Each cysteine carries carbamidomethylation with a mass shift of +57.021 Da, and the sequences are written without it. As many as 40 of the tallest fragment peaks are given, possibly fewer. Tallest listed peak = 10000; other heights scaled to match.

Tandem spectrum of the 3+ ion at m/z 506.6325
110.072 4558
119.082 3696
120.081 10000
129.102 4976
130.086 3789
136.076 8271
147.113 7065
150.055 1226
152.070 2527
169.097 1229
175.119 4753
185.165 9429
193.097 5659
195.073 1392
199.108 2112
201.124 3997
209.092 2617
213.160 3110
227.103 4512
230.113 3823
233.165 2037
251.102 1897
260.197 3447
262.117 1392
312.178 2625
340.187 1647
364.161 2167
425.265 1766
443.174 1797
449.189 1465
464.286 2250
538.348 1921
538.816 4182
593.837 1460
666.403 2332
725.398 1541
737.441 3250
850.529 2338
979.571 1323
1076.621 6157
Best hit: IVTQPELAQLIHR (99%)
Chemical formula: C68H116N20O19
Precursor error: +2.0 ppm
Share of listed intensity explained: 37%
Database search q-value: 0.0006
Source protein: WW domain-containing protein (tcer-1, Q95PX7)
Taxon: Caenorhabditis elegans
Observed mass: 1516.876 Da
Stretches of unproven order: I1-V2, T3-Q4
Explained peaks: 175.119 -> y1 | 312.178 -> y2 | 425.265 -> y3 | 538.348 -> y4 | 666.403 -> y5 | 737.441 -> y6 | 850.529 -> y7 | 979.571 -> y8 | 1076.621 -> y9 | 538.816 -> y9++ | 213.160 -> b2 | 593.837 -> y10-H2O++ | 185.165 -> a2 | 340.187 -> internal-PEL | 110.072 -> imm H

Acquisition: The study's record names Caenorhabditis elegans and Homo sapiens. The protease here was trypsin. Fragmentation: HCD; instrument: Q Exactive HF.